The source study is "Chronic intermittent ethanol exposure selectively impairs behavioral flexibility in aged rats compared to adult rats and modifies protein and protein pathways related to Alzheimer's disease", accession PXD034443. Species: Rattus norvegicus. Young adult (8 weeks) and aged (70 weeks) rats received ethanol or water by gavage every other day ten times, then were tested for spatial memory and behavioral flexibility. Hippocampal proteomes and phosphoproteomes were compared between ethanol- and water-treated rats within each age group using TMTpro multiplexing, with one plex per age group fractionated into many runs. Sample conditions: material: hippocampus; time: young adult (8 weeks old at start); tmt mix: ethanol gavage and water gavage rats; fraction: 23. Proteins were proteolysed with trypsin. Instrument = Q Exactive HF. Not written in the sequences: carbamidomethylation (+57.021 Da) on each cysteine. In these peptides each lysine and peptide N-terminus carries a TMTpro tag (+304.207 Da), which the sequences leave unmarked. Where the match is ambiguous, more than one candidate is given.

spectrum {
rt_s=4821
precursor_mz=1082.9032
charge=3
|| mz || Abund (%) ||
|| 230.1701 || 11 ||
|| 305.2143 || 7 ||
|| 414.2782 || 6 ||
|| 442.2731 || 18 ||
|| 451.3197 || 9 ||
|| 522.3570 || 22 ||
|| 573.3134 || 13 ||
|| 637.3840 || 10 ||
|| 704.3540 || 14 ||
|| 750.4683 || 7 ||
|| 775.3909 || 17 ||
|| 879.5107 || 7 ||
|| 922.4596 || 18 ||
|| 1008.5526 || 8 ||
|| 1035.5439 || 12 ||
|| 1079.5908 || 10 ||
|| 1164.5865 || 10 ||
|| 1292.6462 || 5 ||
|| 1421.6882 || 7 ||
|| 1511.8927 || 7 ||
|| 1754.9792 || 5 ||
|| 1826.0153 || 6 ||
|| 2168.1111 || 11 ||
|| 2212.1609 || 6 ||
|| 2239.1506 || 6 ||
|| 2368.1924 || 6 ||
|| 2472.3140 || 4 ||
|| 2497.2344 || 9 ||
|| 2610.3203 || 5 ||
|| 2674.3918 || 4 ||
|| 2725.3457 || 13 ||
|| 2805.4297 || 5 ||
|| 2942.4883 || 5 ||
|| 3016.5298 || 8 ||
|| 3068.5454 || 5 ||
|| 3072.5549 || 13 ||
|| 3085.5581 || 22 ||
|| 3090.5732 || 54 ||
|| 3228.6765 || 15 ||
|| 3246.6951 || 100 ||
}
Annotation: 451.3197 = y1 +K; 522.3570 = y2 +A; 637.3840 = y3 +D; 750.4683 = y4 +I; 879.5107 = y5 +E; 1008.5526 = y6 +E; 1079.5908 = y7 +A; 1511.8927 = y8 +K; 1754.9792 = y10 +NE; 1826.0153 = y11 +A; 2212.1609 = y14 +EQE; 2472.3140 = y16 +FI; 2674.3918 = y18 +MA; 2805.4297 = y19 +M; 442.2731 = b1 +H; 573.3134 = b2 +M; 704.3540 = b3 +M; 775.3909 = b4 +A; 922.4596 = b5 +F; 1035.5439 = b6 +I; 1164.5865 = b7 +E; 1292.6462 = b8 +Q; 1421.6882 = b9 +E; 2168.1111 = b13; 2239.1506 = b14 +A; 2368.1924 = b15 +E; 2497.2344 = b16 +E; 2610.3203 = b17 +I; 2725.3457 = b18 +D; 414.2782 = a1; 3246.6951 = precursor; 305.2143 = cleaved tag
Candidates, best first:
1) HMMAFIEQEANEKAEEIDAK: very high
Intensity explained: 75%
Backbone bonds with an ion: 18 of 19
Precursor neutral mass: 3245.688 Da
Residues whose order the peaks leave open: N11-E12